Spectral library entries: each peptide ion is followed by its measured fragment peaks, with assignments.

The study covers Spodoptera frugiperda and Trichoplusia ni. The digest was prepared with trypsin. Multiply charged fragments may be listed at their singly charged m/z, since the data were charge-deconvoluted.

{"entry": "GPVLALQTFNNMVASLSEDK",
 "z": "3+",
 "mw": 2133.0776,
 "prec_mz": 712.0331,
 "ms2": [[120.081, 107, "imm(F)"], [127.086, 30, "a(2)"], [136.477, 17], [147.113, 40, "y(1)"], [155.082, 144, "b(2)"], [156.077, 21], [169.133, 42], [185.164, 24], [187.145, 28], [226.155, 31, "a(3)"], [229.090, 29], [254.150, 159, "b(3)"], [262.140, 122, "y(2)"], [278.002, 24], [304.129, 29], [322.211, 32], [325.187, 30], [332.111, 28, "SED internal"], [339.240, 39, "a(4)"], [367.235, 40, "b(4)"], [373.172, 29, "y(3)-H2O"], [391.182, 46, "y(3)"], [410.274, 35, "a(5)"], [438.273, 102, "b(5)"], [445.198, 26], [468.949, 26], [478.211, 230, "y(4)"], [523.359, 35, "a(6)"], [551.355, 158, "b(6)"], [578.311, 28], [591.300, 86, "y(5)"], [629.537, 25], [674.384, 78], [678.331, 307, "y(6)"], [719.274, 28], [731.355, 39, "y(7)-H2O"], [749.367, 999, "y(7)"], [762.446, 33, "b(8)-H2O"], [848.433, 667, "y(8)"], [902.490, 178], [979.475, 108, "y(9)"], [1005.348, 28], [1073.606, 35], [1138.609, 35], [1155.608, 131, "b(11)"], [1207.582, 38]]}
Confidence: firm, 99%